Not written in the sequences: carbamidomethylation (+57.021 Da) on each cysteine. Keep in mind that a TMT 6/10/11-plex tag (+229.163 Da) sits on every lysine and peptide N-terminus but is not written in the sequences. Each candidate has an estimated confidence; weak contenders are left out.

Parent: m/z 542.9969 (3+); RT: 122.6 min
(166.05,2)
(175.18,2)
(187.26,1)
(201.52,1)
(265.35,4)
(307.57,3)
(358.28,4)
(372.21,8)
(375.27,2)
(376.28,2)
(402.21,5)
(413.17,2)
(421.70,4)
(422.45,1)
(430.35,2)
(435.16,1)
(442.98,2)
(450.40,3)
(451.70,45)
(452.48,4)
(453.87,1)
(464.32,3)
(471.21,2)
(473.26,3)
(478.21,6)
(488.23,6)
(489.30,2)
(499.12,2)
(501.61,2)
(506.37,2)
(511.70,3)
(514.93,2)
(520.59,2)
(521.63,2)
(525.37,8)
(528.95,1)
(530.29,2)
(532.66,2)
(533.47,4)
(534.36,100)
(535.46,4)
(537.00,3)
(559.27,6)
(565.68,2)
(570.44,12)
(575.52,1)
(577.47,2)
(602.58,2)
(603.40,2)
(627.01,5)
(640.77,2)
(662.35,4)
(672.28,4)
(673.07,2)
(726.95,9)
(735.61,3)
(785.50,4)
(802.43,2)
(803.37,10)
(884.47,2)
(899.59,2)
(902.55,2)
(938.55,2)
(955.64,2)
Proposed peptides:
1. RVEEVLLALAER | firm, 99%
Modifications: only the fixed ones; Formula: C69[13C]4H128N19[15N]O21; Theoretical neutral mass: 1625.9667 Da; From protein: Uncharacterized protein (PAPYR_5086, A0ABQ8UNF9); Residues: 163-174; Order not fixed by the main ion series: R1-E4
Ions assigned:
372.21: b4(2+)
375.27: y3
421.70: b5(2+)
471.21: y4-17
478.21: b6(2+)
488.23: y4
489.30: y4+i
534.36: b7(2+)
559.27: y5
570.44: b8(2+)
627.01: b9(2+)
662.35: b10(2+)
672.28: y6
726.95: b11(2+)
785.50: y7
884.47: y8

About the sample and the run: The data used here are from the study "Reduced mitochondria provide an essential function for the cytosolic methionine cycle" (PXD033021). Organism of origin: Paratrimastix pyriformis. Conditions of this sample: material: cells; tmt channels: differential centrifugation subcellular fractions (LOPIT). The digesting enzyme was trypsin. Acquisition: CID on Orbitrap Fusion. Expect fragment mass errors of up to 0.5 m/z.